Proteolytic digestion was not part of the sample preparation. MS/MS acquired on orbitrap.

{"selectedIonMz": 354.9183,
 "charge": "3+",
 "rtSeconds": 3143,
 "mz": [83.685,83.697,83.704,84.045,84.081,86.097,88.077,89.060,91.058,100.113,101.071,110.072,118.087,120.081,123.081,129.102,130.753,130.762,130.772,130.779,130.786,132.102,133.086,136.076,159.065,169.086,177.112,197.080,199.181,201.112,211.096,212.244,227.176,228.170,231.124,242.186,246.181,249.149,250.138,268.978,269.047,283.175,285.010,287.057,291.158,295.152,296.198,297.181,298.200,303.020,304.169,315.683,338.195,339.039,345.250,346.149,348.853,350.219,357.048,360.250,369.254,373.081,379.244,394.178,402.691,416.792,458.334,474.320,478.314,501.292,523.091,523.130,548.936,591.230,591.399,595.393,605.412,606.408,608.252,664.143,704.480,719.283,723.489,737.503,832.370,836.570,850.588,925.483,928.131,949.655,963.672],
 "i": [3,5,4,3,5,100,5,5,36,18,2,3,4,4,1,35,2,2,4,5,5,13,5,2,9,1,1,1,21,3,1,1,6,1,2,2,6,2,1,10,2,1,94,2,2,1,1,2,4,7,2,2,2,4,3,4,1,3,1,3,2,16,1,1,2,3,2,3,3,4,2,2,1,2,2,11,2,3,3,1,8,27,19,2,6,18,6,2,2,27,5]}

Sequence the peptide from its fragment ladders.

Precursor m/z 354.9183, charge 3+, neutral mass 1061.733 Da.

y ladder as read from the C-terminus, with water plus a proton (19.018) as the base:
y1 118.087: +99.069 = V
y2 246.181: +128.094 = K
y3 345.250: +99.069 = V
y4 458.334: +113.084 = L/I
y5 595.393: +137.059 = H
y6 723.489: +128.096 = K
y7 836.570: +113.081 = L/I
y8 949.655: +113.085 = L/I
Mass difference, last y ion to MH+: 113.09 = L/I

b ladder (N-terminus first), start = proton (1.007):
b2 227.176: +226.169 = a gap consistent with L/I + L/I
b? 605.412: +378.236 = a stretch of undetermined residues

Matched to ILIKHLVKV, 1061.732 Da calc. Note that the steps do not separate L from I.

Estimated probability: 0.99
Fragment annotation: {"84.081": "imm. K-17", "86.097": "imm. L/I", "110.072": "imm. H", "118.087": "y1", "199.181": "a2", "227.176": "b2", "228.170": "y2-18", "246.181": "y2", "298.200": "y5^2", "345.250": "y3", "350.219": "int HLV", "379.244": "int IKH", "458.334": "y4", "478.314": "int KHLV", "595.393": "y5", "605.412": "b5", "723.489": "y6", "836.570": "y7", "949.655": "y8"}